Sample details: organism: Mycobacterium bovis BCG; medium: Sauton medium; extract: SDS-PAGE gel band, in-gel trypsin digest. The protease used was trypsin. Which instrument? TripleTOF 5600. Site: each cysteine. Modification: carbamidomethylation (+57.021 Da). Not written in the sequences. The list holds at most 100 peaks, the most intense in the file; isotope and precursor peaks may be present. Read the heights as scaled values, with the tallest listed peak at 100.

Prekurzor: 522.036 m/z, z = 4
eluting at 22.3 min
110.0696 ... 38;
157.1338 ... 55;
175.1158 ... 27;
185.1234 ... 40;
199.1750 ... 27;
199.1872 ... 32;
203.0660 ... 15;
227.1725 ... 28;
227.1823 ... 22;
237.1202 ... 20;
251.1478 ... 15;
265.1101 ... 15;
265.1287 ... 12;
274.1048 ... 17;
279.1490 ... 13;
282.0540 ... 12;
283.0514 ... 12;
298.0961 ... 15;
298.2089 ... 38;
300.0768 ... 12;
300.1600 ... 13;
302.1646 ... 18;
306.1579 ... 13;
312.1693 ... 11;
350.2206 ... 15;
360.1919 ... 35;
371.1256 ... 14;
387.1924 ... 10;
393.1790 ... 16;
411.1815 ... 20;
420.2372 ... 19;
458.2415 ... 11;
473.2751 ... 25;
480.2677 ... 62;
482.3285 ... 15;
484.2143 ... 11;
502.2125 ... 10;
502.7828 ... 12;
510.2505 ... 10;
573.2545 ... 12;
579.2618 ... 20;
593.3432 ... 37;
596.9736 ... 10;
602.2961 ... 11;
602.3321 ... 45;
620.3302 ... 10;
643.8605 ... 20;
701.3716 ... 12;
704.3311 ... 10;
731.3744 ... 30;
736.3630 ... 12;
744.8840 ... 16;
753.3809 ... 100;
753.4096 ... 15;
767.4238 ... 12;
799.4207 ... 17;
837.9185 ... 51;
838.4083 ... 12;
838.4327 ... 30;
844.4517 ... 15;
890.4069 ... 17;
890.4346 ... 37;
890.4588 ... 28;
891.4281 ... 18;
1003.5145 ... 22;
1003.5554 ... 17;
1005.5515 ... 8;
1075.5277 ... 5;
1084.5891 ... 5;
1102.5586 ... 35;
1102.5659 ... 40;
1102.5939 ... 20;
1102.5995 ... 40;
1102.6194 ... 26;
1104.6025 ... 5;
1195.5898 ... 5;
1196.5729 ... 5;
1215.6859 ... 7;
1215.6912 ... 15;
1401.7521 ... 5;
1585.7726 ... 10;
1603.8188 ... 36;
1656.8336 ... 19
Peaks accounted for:
y1 +R: 175.12
y4 +PAH: 480.27
y5 +L: 593.34
y6 +C: 753.38
y7 +H: 890.43
y8 +L: 1003.51
y9 +V: 1102.59
y10 +I: 1215.69
y11²⁺ +A: 643.86
y12 +D: 1401.75
y12²⁺: 701.37
y13²⁺ +S: 744.88
y14 +D: 1603.82
y15²⁺ +A: 837.92
y17³⁺ +AL: 620.33
b2 +LL: 227.17
b3 +A: 298.21
b5 +LA: 482.33
b8 +DSD: 799.42
y6-NH3: 736.36
y14-H2O: 1585.77
y15-H2O: 1656.83
internal ADS: 274.10
internal LHC: 411.18
internal VLHC: 510.25
imm. H: 110.07
Putative peptide: LLALADSDAIVLHCLPAHR
Posterior probability: 0.99
Formula: C92H153N27O26S; Intensity explained: 40%; Bond coverage: 15 of 18; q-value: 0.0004